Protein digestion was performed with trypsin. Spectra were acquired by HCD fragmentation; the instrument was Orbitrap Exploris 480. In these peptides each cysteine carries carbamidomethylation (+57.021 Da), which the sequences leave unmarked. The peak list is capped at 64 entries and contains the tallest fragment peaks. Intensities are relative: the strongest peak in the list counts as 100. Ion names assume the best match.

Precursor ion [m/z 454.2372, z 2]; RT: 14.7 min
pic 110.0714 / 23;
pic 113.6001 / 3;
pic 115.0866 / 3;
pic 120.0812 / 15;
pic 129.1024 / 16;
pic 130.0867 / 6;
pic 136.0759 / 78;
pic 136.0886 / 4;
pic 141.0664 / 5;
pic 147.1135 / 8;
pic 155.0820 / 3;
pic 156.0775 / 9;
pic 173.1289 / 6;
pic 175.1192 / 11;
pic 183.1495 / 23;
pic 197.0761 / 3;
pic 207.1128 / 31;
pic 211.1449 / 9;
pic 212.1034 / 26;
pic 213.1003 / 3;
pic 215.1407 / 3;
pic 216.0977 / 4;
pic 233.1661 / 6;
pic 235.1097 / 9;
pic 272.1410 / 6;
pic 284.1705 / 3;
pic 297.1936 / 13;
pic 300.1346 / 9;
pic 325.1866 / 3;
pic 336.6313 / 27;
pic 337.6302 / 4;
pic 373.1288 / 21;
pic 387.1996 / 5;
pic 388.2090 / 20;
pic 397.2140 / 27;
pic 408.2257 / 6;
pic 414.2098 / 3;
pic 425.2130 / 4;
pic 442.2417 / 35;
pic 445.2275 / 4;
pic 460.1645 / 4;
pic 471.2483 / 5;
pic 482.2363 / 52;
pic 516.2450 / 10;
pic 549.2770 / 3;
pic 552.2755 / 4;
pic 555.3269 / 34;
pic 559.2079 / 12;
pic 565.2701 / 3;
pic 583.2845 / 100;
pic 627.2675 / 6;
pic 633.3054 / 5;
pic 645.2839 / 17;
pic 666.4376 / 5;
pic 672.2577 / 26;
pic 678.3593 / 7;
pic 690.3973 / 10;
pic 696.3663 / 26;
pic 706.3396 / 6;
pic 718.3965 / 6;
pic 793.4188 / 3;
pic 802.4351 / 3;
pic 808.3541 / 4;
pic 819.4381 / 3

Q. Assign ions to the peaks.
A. 136.0759 immonium Y, 155.0820 internal GP, 175.1192 y1, 183.1495 internal PL-CO, 211.1449 internal PL, 212.1034 b3, 215.1407 internal LT, 297.1936 a4, 325.1866 b4, 388.2090 y7-H2O²⁺, 397.2140 y7²⁺, 408.2257 b5-H2O, 425.2130 y3, 445.2275 parent-H2O²⁺, 482.2363 y4, 552.2755 b7-H2O, 565.2701 y5-H2O, 583.2845 y5, 678.3593 y6-H2O, 696.3663 y6, 793.4188 y7

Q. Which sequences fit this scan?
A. GGPLTGSYR
Estimated confidence: 99%

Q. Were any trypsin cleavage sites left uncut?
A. None.